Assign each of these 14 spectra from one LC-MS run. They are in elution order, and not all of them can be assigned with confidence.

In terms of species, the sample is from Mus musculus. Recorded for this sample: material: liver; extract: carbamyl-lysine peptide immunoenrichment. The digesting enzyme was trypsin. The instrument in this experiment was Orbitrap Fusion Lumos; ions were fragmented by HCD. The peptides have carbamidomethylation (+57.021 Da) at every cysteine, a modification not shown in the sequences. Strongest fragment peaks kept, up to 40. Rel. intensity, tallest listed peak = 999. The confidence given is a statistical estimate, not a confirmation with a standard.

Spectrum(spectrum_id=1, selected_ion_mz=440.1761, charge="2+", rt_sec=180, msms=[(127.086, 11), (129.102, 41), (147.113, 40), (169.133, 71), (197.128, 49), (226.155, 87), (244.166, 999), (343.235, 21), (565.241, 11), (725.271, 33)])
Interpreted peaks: {"y4": 565.24, "y5": 725.27, "a2": 127.09}
Sequences that fit: {"GPCETCR": 0.90}
Molecular formula: C32H54N12O13S2 | Theoretical neutral mass: 878.3375 Da | Precursor error: +0.2 ppm | Share of listed intensity explained: 4% | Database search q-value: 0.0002

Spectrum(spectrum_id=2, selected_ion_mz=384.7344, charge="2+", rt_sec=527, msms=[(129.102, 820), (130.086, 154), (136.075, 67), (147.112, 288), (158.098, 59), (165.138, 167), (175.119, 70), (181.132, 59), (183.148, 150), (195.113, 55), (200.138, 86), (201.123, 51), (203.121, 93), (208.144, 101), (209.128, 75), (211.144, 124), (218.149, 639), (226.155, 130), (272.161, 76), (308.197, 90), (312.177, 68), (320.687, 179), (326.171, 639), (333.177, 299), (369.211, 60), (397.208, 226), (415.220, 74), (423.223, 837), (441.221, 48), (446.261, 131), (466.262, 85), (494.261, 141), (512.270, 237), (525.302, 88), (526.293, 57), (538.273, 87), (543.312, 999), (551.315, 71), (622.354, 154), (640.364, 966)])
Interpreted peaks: {"y1": 147.11, "y2": 218.15, "y3": 333.18, "y4": 446.26, "y5": 543.31, "y5++": 272.16, "y6": 640.36, "y6++": 320.69, "b2": 226.16, "b5": 551.32, "b6": 622.35, "y1-H2O": 129.10, "y1-NH3": 130.09, "y2-H2O": 200.14, "y2-NH3": 201.12, "y5-H2O": 525.30, "y5-NH3": 526.29, "y6-NH3++": 312.18, "b2-H2O": 208.14, "b2-NH3": 209.13, "internal PL-CO": 183.15, "internal PP": 195.11, "internal PL": 211.14, "internal PPL": 308.20, "internal PLD": 326.17, "internal PLDA": 397.21, "internal PPLD": 423.22, "internal PPLDA": 494.26}
Sequences that fit: {"KPPLDAK": 0.99}
Molecular formula: C35H61N9O10 | Theoretical neutral mass: 767.4541 Da | Precursor error: +0.1 ppm | Share of listed intensity explained: 87% | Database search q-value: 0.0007

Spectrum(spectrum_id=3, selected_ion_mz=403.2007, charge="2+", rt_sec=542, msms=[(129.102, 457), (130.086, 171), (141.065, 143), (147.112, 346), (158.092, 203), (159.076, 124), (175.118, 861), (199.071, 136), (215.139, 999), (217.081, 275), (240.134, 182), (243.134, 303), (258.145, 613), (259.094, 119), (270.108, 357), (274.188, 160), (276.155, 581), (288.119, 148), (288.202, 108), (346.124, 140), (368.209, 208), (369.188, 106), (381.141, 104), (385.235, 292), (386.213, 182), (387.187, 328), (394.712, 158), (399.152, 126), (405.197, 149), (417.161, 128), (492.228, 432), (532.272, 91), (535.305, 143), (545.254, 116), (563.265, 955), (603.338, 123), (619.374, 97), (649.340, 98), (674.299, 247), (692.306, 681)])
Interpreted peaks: {"y1": 147.11, "y2": 276.16, "y3": 405.20, "y4": 492.23, "y5": 563.27, "y6": 692.31, "b2": 243.13, "y1-H2O": 129.10, "y1-NH3": 130.09, "y2-H2O": 258.15, "y3-H2O": 387.19, "y5-H2O": 545.25, "y6-H2O": 674.30, "a2": 215.14, "internal AS-H2O": 141.07, "internal AS": 159.08, "internal SE-H2O": 199.07, "internal SE": 217.08, "internal EE": 259.09, "internal EAS-H2O": 270.11, "internal EAS": 288.12, "internal SEE": 346.12, "internal EASE": 417.16}
Sequences that fit: {"LEASEEK": 0.99}
Molecular formula: C33H56N8O15 | Theoretical neutral mass: 804.3865 Da | Precursor error: +0.4 ppm | Share of listed intensity explained: 71% | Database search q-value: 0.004

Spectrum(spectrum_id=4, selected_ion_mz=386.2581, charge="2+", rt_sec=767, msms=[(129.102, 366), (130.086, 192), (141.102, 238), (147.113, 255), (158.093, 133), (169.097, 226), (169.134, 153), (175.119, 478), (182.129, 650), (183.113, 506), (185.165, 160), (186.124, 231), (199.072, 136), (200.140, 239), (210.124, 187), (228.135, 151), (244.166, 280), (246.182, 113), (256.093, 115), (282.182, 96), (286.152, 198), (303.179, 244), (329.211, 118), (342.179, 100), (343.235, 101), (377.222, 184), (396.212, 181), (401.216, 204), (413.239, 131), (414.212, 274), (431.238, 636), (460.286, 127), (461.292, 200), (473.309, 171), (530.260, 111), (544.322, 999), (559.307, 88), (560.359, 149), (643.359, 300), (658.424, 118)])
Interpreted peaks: {"y1": 147.11, "y2": 246.18, "y5": 473.31, "b2": 186.12, "y1-H2O": 129.10, "y1-NH3": 130.09, "b2-NH3": 169.10, "b3-NH3": 282.18}
Sequences that fit: {"KGIIGGVK": 0.80, "another sequence or form": 0.20}

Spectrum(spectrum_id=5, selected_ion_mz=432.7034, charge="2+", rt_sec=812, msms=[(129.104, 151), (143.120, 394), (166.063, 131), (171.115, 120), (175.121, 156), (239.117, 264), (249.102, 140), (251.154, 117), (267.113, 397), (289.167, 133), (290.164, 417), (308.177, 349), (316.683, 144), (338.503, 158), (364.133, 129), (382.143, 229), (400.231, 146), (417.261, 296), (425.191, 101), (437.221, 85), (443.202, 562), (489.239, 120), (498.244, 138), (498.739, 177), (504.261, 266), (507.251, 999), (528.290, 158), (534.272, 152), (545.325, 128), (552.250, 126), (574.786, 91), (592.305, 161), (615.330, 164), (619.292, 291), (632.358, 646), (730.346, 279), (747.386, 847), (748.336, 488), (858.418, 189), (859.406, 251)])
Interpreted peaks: {"y1": 175.12, "y2": 289.17, "y5": 534.27}
Sequences that fit: {"CGLGTSNR": 0.90}
Molecular formula: C32H57N13O13S | Theoretical neutral mass: 863.3920 Da | Precursor error: +0.3 ppm | Share of listed intensity explained: 4% | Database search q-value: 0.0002

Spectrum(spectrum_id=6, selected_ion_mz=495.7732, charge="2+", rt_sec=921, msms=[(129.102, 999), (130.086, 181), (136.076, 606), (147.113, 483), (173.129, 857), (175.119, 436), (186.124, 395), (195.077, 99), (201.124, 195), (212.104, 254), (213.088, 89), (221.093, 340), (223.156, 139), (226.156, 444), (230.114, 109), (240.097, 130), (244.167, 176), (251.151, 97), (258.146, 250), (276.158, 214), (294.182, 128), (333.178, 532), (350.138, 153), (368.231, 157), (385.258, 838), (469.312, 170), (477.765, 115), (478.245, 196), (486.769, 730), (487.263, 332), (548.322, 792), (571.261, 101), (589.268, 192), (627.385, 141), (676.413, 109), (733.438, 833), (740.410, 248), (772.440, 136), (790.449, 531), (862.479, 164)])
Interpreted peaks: {"y1": 175.12, "y3": 385.26, "y4": 548.32, "y5": 676.41, "y6": 733.44, "y7": 862.48, "y3-NH3": 368.23, "b2-H2O": 240.10, "b5-NH3": 589.27, "a2": 230.11, "prec-H2O++": 486.77, "prec-NH3++": 487.26, "internal GK": 186.12, "Imm-Y": 136.08}
Sequences that fit: {"QEGKYPIR": 0.99}
Molecular formula: C44H71N13O13 | Theoretical neutral mass: 989.5294 Da | Precursor error: +2.4 ppm | Share of listed intensity explained: 44% | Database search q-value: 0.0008

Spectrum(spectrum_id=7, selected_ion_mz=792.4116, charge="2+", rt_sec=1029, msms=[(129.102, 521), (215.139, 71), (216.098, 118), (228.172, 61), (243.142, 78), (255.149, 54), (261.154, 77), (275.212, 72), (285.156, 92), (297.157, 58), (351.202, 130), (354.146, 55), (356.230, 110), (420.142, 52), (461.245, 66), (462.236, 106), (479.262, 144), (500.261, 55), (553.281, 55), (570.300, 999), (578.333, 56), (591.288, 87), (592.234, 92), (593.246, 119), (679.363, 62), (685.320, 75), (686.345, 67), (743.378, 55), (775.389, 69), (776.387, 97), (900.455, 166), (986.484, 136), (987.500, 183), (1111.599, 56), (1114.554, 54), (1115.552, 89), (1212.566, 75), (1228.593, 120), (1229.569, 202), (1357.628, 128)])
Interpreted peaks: {"y5": 570.30, "y6": 685.32, "y9": 986.48, "y10": 1114.55, "y11": 1228.59, "b2": 228.17, "b3": 356.23, "y2-NH3": 255.15, "y5-NH3": 553.28}
Sequences that fit: {"VKQNQSTLDPNSPR": 0.90}
Molecular formula: C65H110N22O24 | Theoretical neutral mass: 1582.8063 Da | Precursor error: +1.5 ppm | Share of listed intensity explained: 34% | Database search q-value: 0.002

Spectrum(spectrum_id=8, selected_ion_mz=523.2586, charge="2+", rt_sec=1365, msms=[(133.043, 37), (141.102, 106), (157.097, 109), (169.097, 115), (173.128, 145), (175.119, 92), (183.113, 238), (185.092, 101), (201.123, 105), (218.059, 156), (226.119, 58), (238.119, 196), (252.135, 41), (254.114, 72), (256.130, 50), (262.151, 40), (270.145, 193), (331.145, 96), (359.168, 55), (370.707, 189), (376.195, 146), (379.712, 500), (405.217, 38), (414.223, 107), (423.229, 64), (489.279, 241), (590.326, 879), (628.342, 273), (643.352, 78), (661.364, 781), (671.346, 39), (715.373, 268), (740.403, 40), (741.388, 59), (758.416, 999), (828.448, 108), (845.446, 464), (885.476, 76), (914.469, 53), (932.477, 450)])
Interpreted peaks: {"y1": 175.12, "y5": 628.34, "y6": 715.37, "y8": 885.48, "b2": 218.06, "b3": 331.15, "a1": 133.04}
Sequences that fit: {"CGLSPEQVR": 0.90}
Molecular formula: C42H72N14O15S | Theoretical neutral mass: 1044.5022 Da | Precursor error: +0.4 ppm | Share of listed intensity explained: 13% | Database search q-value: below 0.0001
Probably mixed in: LSSPATLNSR [z=2] - b2 201.12, y2 262.15, y3 376.20, y4 489.28, y5 590.33, y6 661.36, y7 758.42, y8 845.45, y9 932.48

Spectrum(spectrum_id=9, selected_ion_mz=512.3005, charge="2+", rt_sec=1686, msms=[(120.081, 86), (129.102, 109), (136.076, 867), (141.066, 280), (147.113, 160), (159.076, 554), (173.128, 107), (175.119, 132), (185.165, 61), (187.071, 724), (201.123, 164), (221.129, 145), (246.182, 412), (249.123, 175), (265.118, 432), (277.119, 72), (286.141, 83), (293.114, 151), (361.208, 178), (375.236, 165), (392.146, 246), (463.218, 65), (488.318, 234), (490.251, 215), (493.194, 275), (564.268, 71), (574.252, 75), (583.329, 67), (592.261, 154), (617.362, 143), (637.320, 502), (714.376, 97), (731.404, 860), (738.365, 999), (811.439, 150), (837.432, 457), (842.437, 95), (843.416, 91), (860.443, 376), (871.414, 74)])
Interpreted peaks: {"y1": 175.12, "y5": 583.33, "y7": 811.44, "a2": 185.17}
Sequences that fit: {"VLDIISHAR": 0.90}
Molecular formula: C45H78N14O13 | Theoretical neutral mass: 1022.5873 Da | Precursor error: -0.8 ppm | Share of listed intensity explained: 4% | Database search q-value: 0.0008

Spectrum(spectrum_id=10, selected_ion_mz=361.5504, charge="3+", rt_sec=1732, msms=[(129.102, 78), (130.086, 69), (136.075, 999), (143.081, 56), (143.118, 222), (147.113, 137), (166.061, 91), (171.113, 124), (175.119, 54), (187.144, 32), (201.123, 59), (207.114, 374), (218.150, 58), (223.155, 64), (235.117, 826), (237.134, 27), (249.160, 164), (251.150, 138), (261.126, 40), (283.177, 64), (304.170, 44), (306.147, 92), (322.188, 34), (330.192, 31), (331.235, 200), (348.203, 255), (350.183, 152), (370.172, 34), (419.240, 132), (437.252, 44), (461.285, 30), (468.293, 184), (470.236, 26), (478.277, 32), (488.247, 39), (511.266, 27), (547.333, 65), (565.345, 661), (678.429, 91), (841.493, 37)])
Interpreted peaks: {"y1": 147.11, "y2": 218.15, "y3": 331.24, "y4": 468.29, "y5": 565.35, "y5++": 283.18, "y6": 678.43, "y7": 841.49, "b2": 171.11, "y1-H2O": 129.10, "y1-NH3": 130.09, "y2-NH3": 201.12, "a2": 143.12, "internal AA": 143.08, "internal HL-CO": 223.16, "internal PH": 235.12, "internal HL": 251.15, "internal AAY": 306.15, "internal HLA": 322.19, "internal IPH": 348.20, "internal PHLA": 419.24, "internal IPHL": 461.29, "internal YIPH": 511.27, "Imm-Y": 136.08}
Sequences that fit: {"VAAYIPHLAK": 0.99}
Molecular formula: C52H83N13O12 | Theoretical neutral mass: 1081.6284 Da | Precursor error: +0.9 ppm | Share of listed intensity explained: 79% | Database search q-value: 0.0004

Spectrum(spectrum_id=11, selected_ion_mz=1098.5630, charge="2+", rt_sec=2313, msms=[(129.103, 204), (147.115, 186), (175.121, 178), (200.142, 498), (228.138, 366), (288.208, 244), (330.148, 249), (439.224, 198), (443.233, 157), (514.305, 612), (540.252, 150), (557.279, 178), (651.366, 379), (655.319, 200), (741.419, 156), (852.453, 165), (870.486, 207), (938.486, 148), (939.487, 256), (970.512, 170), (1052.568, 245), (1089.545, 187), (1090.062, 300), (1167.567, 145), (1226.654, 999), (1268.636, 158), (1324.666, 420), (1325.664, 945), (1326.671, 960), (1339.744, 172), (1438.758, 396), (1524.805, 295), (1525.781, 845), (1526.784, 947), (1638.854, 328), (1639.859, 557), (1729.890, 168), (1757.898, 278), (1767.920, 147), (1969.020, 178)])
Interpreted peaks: {"y1": 147.12, "y3": 439.22, "y11": 1326.67, "b6": 741.42, "b7": 870.49, "b10": 1226.65, "b11": 1339.74, "b15": 1757.90, "y1-H2O": 129.10, "y11-NH3++": 655.32, "b7-H2O": 852.45, "b13-NH3": 1524.81, "prec-H2O++": 1089.55, "prec-NH3++": 1090.06}
Sequences that fit: {"RIQEITEQLDITTSEYEK": 0.90}
Molecular formula: C94H154N24O36 | Theoretical neutral mass: 2195.0958 Da | Precursor error: +7.1 ppm | Share of listed intensity explained: 33% | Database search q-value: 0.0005

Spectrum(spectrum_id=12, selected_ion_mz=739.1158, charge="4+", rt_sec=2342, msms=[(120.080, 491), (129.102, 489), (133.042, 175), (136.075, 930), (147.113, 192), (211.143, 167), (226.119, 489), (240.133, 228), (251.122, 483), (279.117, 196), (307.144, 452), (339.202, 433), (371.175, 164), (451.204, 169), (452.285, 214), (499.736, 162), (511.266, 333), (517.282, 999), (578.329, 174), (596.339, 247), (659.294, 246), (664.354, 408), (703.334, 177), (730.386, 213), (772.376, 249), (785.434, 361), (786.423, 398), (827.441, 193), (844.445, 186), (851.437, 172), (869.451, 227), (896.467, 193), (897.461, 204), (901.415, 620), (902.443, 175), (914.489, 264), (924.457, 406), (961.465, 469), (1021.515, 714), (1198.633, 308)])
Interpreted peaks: {"y1": 147.11, "y2": 307.14, "y4": 517.28, "y5": 664.35, "y7": 924.46, "y8": 1021.52, "y8++": 511.27, "y16++": 961.47, "b5": 596.34, "b7": 869.45, "b15++": 902.44, "y1-H2O": 129.10, "b2-H2O": 240.13, "b5-H2O": 578.33, "b7-H2O": 851.44, "internal PL": 211.14, "internal PQ": 226.12, "internal PQI": 339.20, "internal PLC": 371.18, "internal PQII": 452.29, "Imm-F": 120.08, "Imm-C(cam)": 133.04, "Imm-Y": 136.08}
Sequences that fit: {"EKPQIICYPETGHHIEPPYFPLCK": 0.90}
Molecular formula: C136H201N33O37S2 | Theoretical neutral mass: 2952.4303 Da | Precursor error: +1.3 ppm | Share of listed intensity explained: 65% | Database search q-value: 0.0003

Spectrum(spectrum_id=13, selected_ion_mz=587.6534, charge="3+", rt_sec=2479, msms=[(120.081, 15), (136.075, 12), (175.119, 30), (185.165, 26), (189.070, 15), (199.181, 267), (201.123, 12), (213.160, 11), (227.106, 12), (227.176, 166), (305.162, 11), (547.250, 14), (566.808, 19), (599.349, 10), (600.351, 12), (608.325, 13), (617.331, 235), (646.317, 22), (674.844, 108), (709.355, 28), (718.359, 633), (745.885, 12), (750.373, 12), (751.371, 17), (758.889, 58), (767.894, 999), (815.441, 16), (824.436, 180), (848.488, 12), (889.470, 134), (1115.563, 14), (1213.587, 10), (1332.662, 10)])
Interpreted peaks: {"y1": 175.12, "y7": 889.47, "y9++": 566.81, "y10++": 617.33, "y11++": 674.84, "y12++": 718.36, "y13++": 767.89, "y14++": 824.44, "b2": 227.18, "y2-NH3": 305.16, "y10-H2O++": 608.33, "y12-H2O++": 709.36, "y13-H2O++": 758.89, "a2": 199.18, "internal LV-CO": 185.17, "internal LV": 213.16, "Imm-F": 120.08}
Sequences that fit: {"LLVSDTSRPGWINFR": 0.99}
Molecular formula: C80H125N23O22 | Theoretical neutral mass: 1759.9370 Da | Precursor error: +0.8 ppm | Share of listed intensity explained: 93% | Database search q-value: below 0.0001

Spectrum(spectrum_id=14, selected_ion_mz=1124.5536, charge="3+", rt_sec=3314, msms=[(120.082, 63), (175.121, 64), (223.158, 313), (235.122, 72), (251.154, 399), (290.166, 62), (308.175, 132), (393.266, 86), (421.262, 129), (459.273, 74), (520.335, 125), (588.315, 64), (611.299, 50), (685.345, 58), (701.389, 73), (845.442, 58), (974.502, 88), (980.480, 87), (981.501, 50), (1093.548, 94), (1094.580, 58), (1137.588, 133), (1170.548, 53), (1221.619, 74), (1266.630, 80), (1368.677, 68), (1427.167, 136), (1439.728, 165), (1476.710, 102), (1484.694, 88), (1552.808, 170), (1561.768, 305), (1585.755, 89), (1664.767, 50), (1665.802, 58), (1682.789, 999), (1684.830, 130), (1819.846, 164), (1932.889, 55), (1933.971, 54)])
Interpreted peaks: {"y1": 175.12, "y4": 459.27, "y5": 588.32, "y6": 701.39, "y8": 974.50, "y9": 1137.59, "y10": 1266.63, "y12": 1484.69, "y13": 1585.76, "y14": 1682.79, "y15": 1819.85, "b2": 251.15, "b3": 308.18, "b4": 421.26, "b5": 520.34, "b9": 980.48, "b10": 1093.55, "b11": 1221.62, "b11++": 611.30, "b12": 1368.68, "b13": 1439.73, "b14": 1552.81, "b15++": 845.44, "y14-H2O": 1664.77, "y14-NH3": 1665.80, "b3-H2O": 290.17, "a2": 223.16, "a4": 393.27, "internal HP": 235.12, "Imm-F": 120.08}
Sequences that fit: {"HLGIVGECNIQFALHPTSMEYCIIEVNAR": 0.99}
Molecular formula: C147H231N41O44S3 | Theoretical neutral mass: 3370.6261 Da | Precursor error: +3.8 ppm | Share of listed intensity explained: 81% | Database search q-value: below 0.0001